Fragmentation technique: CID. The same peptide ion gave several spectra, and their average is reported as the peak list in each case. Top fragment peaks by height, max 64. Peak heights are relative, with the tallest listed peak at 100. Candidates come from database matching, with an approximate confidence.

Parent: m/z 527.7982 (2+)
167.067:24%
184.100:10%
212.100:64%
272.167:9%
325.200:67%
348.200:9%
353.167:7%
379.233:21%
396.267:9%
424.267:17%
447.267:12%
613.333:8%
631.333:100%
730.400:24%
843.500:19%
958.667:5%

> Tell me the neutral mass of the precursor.
Multiplying (m/z − 1.00728) by 2 gives a neutral mass of 1053.582 Da.

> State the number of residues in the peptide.
The peptide is 10 residues long.

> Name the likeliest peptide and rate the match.
PNLVPSVSNK (confidence 99%)

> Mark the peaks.
ion	m/z
b_2	212.100
b_3	325.200
y_3	348.200
a_4	396.267
b_4	424.267
y_4	447.267
y_6-H2O	613.333
y_6	631.333
y_7	730.400
y_8	843.500

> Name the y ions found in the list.
y3, y4, y6, y7 and y8.

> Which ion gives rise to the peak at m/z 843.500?
The peak at m/z 843.500 is assigned to y_8, which represents the last 8 residues (LVPSVSNK), charge 1+.